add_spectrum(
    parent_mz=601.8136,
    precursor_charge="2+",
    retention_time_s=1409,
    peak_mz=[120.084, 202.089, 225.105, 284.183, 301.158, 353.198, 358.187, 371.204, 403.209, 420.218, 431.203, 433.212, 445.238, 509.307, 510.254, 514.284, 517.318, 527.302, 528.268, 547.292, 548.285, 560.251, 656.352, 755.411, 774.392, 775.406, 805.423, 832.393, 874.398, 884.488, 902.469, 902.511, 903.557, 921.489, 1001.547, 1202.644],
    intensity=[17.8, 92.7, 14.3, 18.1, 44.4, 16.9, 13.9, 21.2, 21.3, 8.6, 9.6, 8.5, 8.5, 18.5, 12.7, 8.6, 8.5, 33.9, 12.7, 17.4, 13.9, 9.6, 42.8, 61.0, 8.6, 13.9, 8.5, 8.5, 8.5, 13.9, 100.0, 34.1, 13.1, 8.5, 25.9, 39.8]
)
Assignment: SNVFVEGVSHK
ID confidence: very high, 99%
Modifications: none
Error: +2.9 ppm
Share of listed intensity explained: 71%
Stretches of unproven order: S1-N2, G7-V8, H10-K11
Peak labels: 120.084 imm(F), 202.089 b2, 225.105 int SH, 284.183 y2, 301.158 b3, 353.198 y3-H2O, 371.204 y3, 431.203 b4-NH3, 433.212 int FVEG, 509.307 y5-H2O, 510.254 y5-NH3, 527.302 y5, 547.292 b5, 656.352 y6, 755.411 y7, 832.393 b8, 884.488 y8-H2O, 902.469 y8, 1001.547 y9

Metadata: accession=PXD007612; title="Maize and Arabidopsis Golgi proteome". Species in the dataset: Arabidopsis thaliana and Zea mays. Protein cleavage by trypsin. MS instrument: TripleTOF 5600.